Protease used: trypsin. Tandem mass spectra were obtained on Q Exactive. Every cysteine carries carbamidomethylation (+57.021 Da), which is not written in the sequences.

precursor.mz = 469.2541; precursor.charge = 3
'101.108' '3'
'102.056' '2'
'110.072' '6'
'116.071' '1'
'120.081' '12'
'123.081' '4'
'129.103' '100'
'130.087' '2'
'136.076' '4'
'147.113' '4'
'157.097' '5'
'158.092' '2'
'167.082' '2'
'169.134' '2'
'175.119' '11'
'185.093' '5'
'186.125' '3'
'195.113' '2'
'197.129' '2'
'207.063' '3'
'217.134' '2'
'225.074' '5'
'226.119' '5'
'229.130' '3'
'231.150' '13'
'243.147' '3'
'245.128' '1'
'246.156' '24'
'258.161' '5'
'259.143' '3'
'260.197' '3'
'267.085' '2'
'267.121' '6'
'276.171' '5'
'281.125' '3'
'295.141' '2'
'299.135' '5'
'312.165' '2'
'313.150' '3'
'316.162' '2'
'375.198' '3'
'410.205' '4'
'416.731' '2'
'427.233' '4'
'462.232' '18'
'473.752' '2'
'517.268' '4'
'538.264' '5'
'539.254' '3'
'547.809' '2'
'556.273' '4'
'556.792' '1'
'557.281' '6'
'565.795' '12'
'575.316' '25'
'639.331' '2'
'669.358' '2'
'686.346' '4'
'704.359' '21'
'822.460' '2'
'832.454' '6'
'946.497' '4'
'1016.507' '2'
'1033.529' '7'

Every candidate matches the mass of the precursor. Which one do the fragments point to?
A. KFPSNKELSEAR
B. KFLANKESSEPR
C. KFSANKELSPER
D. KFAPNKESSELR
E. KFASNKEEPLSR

A: KFPSNKELSEAR. Matched b and y ions stand at 15 for A, 4 for B, 4 for C, 4 for D and 4 for E.

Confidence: 0.99
Fragment matches:
101.108	a1+
102.056	Imm-E
120.081	Imm-F
157.097	internal PS-CO
158.092	y1-NH3+
167.082	internal PS-H2O
175.119	y1+
185.093	internal PS
217.134	internal FP-CO
229.130	y2-NH3+
243.147	internal NK
245.128	internal FP
246.156	y2+
258.161	b2-H2O+
259.143	b2-NH3+
276.171	b2+
281.125	internal PSN-H2O
299.135	internal PSN
375.198	y3+
416.731	y7++
427.233	internal PSNK
462.232	y4+
473.752	y8++
517.268	y9++
556.273	internal PSNKE
556.792	y10-H2O++
565.795	y10++
575.316	y5+
639.331	y11++
669.358	internal PSNKEL
686.346	y6-H2O+
704.359	y6+
832.454	y7+
946.497	y8+
1016.507	y9-NH3+
1033.529	y9+